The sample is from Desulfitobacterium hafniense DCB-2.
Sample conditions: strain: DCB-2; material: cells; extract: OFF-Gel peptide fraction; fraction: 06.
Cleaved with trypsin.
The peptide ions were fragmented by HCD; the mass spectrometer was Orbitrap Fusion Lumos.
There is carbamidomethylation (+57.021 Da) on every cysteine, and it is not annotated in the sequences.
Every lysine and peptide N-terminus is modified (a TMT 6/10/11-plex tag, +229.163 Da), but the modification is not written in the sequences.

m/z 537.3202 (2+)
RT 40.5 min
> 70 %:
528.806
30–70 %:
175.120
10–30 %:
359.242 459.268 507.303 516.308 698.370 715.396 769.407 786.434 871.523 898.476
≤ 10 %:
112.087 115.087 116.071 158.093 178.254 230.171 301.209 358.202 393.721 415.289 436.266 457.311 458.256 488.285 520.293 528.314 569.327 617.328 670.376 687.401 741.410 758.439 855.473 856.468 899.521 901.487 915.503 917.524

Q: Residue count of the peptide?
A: It has 7 residues.

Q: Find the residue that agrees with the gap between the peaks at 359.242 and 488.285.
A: Taking the difference yields 129.043, in agreement with glutamate (E), residue mass 129.043.

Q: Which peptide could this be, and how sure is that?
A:
1) AREEAIR, 0.99

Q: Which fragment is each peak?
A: p-17^2 at 528.806 | y1 at 175.120 | a6 at 871.523 | b5-17 at 769.407 | y3 at 359.242 | b4 at 715.396 | b4-17 at 698.370 | b5 at 786.434 | tag ion at 230.171 | y4 at 488.285 | p-18^2 at 528.314 | b4^2 at 358.202 | b6 at 899.521 | b3-17 at 569.327 | a4 at 687.401 | y5 at 617.328 | y1-17 at 158.093 | b5^2 at 393.721 | a5 at 758.439 | b1 at 301.209 | b2 at 457.311 | R-17 immonium at 112.087

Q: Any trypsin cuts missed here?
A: 1, on the C-terminal side of R2.

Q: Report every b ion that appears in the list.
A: b1, b2, b4, b5 and b6.

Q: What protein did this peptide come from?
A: Polyribonucleotide nucleotidyltransferase (pnp, B8FR00), residues 271 to 277.